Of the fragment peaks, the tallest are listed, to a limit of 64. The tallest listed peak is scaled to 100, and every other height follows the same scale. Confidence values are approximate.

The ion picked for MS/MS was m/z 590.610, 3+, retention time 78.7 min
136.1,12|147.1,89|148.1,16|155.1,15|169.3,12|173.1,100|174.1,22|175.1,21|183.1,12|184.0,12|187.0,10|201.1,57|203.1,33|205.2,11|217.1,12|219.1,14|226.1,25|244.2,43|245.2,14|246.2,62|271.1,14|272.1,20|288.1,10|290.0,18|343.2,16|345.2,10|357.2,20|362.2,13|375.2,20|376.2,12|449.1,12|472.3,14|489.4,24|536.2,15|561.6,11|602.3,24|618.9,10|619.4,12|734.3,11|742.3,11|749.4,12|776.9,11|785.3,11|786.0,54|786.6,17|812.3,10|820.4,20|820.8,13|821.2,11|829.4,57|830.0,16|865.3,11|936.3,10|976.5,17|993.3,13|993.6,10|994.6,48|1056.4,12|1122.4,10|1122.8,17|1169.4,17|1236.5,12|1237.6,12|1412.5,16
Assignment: LSSDMDKEDFLNEVK
Estimated probability: 99%
Modified residues: none | Chemical formula: C75H120N18O29S | Calculated monoisotopic mass: 1768.8189 Da | Intensity explained: 36% | Cleavages seen: 10 of 14 | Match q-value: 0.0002 | Measured neutral mass: 1768.808 Da | Residues whose order the peaks leave open: L1-S2, D4-M5, E8-D9, L11-N12
What each peak is: 173.1 a2+, 147.1 y1+, 246.2 y2+, 201.1 b2+, 602.3 y5+, 357.2 y3-H2O+, 375.2 y3+, 749.4 y6+, 1236.5 y10+, 183.1 b2-H2O+, 742.3 y12++, 561.6 y9++, 785.3 y13++, 812.3 b14++, 993.6 y8+, 288.1 b3+, 618.9 y10++

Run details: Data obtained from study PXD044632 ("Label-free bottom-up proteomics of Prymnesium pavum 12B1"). Taxon: Prymnesium parvum. The sample: strain: 12B1; material: lyophilized cell pellet; extract: tryptic peptides (urea/SDS lysate). Enzyme used for proteolysis: trypsin. Spectra from Orbitrap Fusion, fragmentation method HCD. Expect fragment mass errors of up to 0.5 m/z.